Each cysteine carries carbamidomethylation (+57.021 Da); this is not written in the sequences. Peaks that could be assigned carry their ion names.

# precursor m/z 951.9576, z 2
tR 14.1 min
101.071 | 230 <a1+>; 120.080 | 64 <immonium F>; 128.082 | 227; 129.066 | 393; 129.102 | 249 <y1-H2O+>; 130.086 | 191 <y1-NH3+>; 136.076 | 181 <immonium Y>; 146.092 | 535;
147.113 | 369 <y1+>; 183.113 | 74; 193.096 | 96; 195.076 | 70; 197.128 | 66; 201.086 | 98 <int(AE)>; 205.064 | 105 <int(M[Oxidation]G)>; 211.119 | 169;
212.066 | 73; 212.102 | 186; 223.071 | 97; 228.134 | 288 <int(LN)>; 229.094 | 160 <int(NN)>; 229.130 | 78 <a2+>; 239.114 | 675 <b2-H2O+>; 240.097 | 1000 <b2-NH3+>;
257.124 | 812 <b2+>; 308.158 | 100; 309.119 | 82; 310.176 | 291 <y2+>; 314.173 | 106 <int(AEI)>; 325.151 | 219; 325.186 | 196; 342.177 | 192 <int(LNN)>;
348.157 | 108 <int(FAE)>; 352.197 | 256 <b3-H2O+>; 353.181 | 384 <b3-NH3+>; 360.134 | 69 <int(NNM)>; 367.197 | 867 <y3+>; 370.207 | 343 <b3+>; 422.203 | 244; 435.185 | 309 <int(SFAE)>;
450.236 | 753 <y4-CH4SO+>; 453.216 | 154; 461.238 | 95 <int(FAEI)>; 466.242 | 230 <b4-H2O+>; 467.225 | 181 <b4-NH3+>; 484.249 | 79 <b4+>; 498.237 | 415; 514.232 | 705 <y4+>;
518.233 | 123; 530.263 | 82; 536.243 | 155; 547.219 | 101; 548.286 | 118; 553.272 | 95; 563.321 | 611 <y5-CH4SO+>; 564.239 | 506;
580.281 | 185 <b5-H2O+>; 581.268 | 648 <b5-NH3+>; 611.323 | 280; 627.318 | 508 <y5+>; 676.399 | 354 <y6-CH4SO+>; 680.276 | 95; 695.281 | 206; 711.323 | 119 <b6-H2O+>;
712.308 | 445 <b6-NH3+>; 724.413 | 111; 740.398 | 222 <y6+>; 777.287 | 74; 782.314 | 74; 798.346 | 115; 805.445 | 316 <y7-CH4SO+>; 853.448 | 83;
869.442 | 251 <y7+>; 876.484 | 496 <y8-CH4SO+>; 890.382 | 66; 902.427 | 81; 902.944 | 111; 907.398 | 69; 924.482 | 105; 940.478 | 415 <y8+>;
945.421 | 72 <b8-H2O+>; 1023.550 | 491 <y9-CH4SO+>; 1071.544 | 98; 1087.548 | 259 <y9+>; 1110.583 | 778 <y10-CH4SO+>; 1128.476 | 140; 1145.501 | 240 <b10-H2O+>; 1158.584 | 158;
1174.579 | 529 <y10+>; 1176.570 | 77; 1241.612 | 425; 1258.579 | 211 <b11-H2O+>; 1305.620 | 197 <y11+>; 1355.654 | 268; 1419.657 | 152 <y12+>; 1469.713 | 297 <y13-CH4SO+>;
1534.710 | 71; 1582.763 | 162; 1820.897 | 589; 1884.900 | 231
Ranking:
- QQLNNMSFAEIIM[Oxidation]GYK 99%
Modifications: oxidation on M13
Elemental formula: C83H131N21O26S2
Monoisotopic mass: 1901.9016 Da
Precursor error: -0.5 ppm
Explained intensity: 68%
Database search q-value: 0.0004
Observed mass: 1901.901 Da
Stretches of unproven order: none

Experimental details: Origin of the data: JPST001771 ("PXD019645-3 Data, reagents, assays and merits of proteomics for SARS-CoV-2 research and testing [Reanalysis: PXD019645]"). Recorded for this sample: material: cells. Digestion: trypsin. Data were collected on Orbitrap Fusion Lumos.